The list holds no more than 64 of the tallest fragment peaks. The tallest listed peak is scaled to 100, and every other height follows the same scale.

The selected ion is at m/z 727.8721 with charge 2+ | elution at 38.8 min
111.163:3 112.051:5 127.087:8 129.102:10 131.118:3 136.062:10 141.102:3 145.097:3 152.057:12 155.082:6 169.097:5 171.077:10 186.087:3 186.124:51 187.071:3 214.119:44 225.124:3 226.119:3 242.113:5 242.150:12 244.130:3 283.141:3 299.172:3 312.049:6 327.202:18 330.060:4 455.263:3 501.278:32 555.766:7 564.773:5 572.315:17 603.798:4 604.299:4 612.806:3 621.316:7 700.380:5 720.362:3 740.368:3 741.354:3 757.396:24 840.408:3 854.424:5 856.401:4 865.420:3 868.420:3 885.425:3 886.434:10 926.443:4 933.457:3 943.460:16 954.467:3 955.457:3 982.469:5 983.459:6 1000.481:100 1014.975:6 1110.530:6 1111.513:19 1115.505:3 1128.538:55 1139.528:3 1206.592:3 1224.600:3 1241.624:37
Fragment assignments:
501.278 → y4+
572.315 → y5+
700.380 → y6+
757.396 → y7+
886.434 → y8+
943.460 → y9+
1000.481 → y10+
1128.538 → y11+
564.773 → y11++
1241.624 → y12+
621.316 → y12++
214.119 → b2+
327.202 → b3+
455.263 → b4+
954.467 → b10+
740.368 → y7-NH3+
868.420 → y8-H2O+
982.469 → y10-H2O+
983.459 → y10-NH3+
1110.530 → y11-H2O+
1111.513 → y11-NH3+
555.766 → y11-H2O++
1224.600 → y12-NH3+
612.806 → y12-NH3++
865.420 → b9-H2O+
186.124 → a2+
141.102 → internal AP-CO
169.097 → internal AP
186.087 → internal QG
187.071 → internal GE
242.150 → internal LQ
299.172 → internal LQG
Best candidate: NVLQGGEGQAPTRQ
Probability correct: 0.99
Chemical formula: C59H99N21O22 | Precursor error: +1.6 ppm | Bond coverage: 9 of 13 | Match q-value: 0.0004 | Protein match: Acetyl-CoA acetyltransferase, mitochondrial (ACAT1, P24752) | Observed mass: 1453.730 Da | Order not fixed by the main ion series: N1-V2, P11-Q14

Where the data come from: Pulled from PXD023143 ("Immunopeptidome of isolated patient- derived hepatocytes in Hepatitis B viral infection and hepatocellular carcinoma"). The biological source of the sample is Homo sapiens. Recorded for this sample: extract: HLA-I bound peptides (immunoprecipitation). Data were acquired on peptides that had not been treated with a protease. Spectra were recorded on Orbitrap Fusion Lumos using HCD fragmentation.